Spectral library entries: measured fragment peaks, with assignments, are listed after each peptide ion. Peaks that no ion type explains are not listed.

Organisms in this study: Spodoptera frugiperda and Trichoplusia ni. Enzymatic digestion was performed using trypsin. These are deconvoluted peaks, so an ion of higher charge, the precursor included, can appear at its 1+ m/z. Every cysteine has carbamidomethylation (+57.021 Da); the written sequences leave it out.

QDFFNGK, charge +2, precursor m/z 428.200
120.081 100 immonium F
129.102 19 y1-H2O
130.086 8 y1-NH3
147.113 10 y1
186.124 6 y2-H2O
187.108 2 y2-NH3
204.134 29 y2
226.082 15 b2-H2O
227.066 5 b2-NH3
235.107 5 int. DF-CO
244.092 2 b2
262.118 3 int. FN
263.101 2 int. DF
267.149 7 int. FF-CO
295.144 3 int. FF
301.151 16 y3-NH3
318.177 24 y3
373.148 10 b3-H2O
448.219 9 y4-NH3
465.246 20 y4
520.219 5 b4-H2O
595.288 3 y5-NH3
612.313 9 y5
634.259 3 b5-H2O
691.280 3 b6-H2O
727.341 2 y6
Estimated probability: 0.90